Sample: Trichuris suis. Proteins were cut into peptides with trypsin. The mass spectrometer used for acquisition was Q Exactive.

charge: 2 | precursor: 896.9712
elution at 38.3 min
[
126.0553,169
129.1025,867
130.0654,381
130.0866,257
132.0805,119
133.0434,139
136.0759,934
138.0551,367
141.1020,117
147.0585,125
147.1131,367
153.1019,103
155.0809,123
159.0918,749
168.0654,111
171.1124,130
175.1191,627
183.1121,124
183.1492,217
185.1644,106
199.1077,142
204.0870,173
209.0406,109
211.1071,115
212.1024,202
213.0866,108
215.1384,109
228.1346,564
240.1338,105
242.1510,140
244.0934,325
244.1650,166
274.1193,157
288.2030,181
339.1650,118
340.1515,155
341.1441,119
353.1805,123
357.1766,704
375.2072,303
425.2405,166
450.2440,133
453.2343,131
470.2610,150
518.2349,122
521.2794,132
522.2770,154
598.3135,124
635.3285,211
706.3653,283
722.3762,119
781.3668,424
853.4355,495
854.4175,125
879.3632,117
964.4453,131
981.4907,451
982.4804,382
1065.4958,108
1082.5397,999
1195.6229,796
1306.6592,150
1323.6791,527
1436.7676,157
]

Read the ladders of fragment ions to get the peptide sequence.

Precursor m/z = 896.9712, charge = 2+, neutral mass = 1791.928 Da.

From the C-terminus, the y series, with water plus one proton (19.018) as its origin:
y1 175.1191: +156.1013 = R
y3 450.2440: +275.1249 = a mass that would fit F + Q, or K + M(+15.99)
y4 521.2794: +71.0354 = A
y5 635.3285: +114.0491 = N
y6 706.3653: +71.0368 = A
y7 853.4355: +147.0702 = F
y8 981.4907: +128.0552 = Q
y9 1082.5397: +101.0490 = T
y10 1195.6229: +113.0832 = L/I
y11 1323.6791: +128.0562 = Q
y12 1436.7676: +113.0885 = L/I
MH+ minus the last y ion: 356.17 = unidentified residues

We read the b series from the N-terminus, starting from a proton (1.007):
b2 228.1346: +227.1273 = a mass that would fit A + R, or L/I + N, or Q + V
b3 357.1766: +129.0420 = E
b4 470.2610: +113.0844 = L/I
b5 598.3135: +128.0525 = Q

Sequence with mass gaps: [227.1273]ELQLTQFANA[275.1249]R. Each L may be isoleucine.

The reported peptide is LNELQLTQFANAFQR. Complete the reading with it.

Gap 227.1273 -> LN (227.127)
Gap 275.1249 -> FQ (275.127)
The peptide's calculated mass is 1791.927 Da.

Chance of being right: 0.99
Ion assignments: 175.1191: y1 +R | 450.2440: y3 +FQ | 521.2794: y4 +A | 635.3285: y5 +N | 706.3653: y6 +A | 853.4355: y7 +F | 981.4907: y8 +Q | 1082.5397: y9 +T | 1195.6229: y10 +L | 1323.6791: y11 +Q | 1436.7676: y12 +L | 228.1346: b2 +LN | 357.1766: b3 +E | 470.2610: b4 +L | 598.3135: b5 +Q | 1306.6592: y11-NH3 | 211.1071: b2-NH3 | 339.1650: b3-H2O | 340.1515: b3-NH3 | 453.2343: b4-NH3 | 215.1384: int(LT) | 242.1510: int(LQ) | 244.0934: int(NE)